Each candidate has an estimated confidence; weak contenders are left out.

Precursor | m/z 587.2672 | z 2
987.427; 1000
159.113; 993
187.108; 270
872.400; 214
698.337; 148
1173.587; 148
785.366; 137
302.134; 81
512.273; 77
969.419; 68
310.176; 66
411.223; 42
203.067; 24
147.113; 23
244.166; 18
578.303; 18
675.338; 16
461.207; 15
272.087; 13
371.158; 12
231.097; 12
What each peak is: {"y1+": 147.113, "y2+": 310.176, "y3+": 411.223, "y4+": 512.273, "y6+": 698.337, "y7+": 785.366, "y8+": 872.400, "y9+": 987.427, "b2+": 187.108, "b3+": 302.134, "y9-H2O+": 969.419, "b4-H2O+": 371.158, "a2+": 159.113, "int(DS)": 203.067, "int(ET)": 231.097}
Matches:
1) SVDSSGETTYK: very strong
Mods: none
Chemical formula: C48H76N12O22
Calculated monoisotopic mass: 1172.5197 Da
Error: +0.1 ppm
Matched intensity: 93%
Cleavages seen: 8 of 10
Source protein: Phosphatidylinositol 4-phosphate 5-kinase type-1 alpha (Pip5k1a, P70182)
Order not shown by the fragments: S1-V2, G6-E7

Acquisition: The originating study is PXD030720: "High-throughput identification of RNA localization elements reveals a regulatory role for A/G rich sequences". The origin of the sample is Mus musculus. Conditions of this sample: material: RNA pull-down eluate from differentiated neuronal cell lysate; extract: desthiobiotinylated RNA affinity purification. The digestion used trypsin. Measured on Q Exactive HF. Processing: isotope clusters collapsed and converted to charge 1; other peaks left as measured.